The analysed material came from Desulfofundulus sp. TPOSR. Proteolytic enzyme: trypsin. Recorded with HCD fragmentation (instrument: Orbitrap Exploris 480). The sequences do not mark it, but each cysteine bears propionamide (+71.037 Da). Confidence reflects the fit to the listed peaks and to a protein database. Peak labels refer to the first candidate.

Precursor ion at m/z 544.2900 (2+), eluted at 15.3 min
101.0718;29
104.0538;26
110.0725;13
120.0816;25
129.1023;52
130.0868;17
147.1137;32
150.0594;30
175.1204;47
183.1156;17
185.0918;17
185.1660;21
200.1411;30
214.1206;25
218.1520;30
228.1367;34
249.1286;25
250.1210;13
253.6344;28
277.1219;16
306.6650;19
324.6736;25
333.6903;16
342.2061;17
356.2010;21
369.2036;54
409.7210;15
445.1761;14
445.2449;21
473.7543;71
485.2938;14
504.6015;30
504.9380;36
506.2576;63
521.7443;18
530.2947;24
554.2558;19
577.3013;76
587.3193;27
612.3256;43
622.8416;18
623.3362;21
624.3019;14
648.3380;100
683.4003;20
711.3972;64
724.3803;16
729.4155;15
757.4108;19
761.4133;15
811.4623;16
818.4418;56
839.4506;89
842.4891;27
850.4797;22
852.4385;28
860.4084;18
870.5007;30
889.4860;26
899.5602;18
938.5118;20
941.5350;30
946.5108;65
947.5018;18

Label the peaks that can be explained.
- 150.0594: y1
- 249.1286: y2
- 356.2010: b3
- 612.3256: b5
- 306.6650: b5(2+)
- 711.3972: b6
- 839.4506: b7
- 938.5118: b8
- 683.4003: a6
- 811.4623: a7
- 101.0718: imm. Q
- 104.0538: imm. M

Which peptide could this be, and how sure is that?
{"ARQQQVQVM": "95%"}

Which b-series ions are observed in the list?
b3, b5, b6, b7 and b8.